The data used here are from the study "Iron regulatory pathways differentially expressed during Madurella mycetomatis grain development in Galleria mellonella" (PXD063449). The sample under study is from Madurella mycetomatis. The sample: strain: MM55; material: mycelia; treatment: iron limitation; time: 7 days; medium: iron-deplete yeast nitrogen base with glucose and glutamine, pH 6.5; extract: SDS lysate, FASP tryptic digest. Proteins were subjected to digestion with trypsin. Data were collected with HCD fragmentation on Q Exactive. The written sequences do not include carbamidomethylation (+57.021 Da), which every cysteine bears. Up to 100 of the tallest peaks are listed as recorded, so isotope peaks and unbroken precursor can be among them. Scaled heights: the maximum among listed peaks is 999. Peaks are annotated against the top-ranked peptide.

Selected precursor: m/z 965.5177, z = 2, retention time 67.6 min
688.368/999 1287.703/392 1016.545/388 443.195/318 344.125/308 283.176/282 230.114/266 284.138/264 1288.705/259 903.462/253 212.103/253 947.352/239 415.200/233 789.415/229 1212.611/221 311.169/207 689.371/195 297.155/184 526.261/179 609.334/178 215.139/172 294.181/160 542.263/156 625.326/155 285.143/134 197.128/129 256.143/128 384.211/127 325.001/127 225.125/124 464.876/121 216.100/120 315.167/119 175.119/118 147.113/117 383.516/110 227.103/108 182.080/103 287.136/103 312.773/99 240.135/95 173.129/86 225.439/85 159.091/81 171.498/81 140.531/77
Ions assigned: y1 (147.113), y6 (688.368), y7 (789.415), y8 (903.462), y9 (1016.545), y12 (1287.703), b3 (230.114), b3-H2O (212.103), b4-H2O (311.169), b7-H2O (526.261), b8-H2O (625.326), int. TI-H2O (197.128), int. TI (215.139), int. NT (216.100), int. GTVG (315.167), int. PMD (344.125), int. PMDV (443.195), int. PMDVV (542.263), y6+i (689.371), y12+i (1288.705)
Best hit: AGTVGGTVGTILNTPMDVVK (90%)
Modified residues: none
Chemical formula: C83H144N22O28S
Theoretical neutral mass: 1929.0241 Da
Bonds covered: 7 of 19
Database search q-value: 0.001
From protein: Putative mitochondrial 2-oxodicarboxylate carrier (MMYC01_207535, A0A175VXQ0)
Species: Madurella mycetomatis
Measured neutral mass: 1929.021 Da
Stretches of unproven order: A1-T3, V4-V8, G9-I11, P15-V19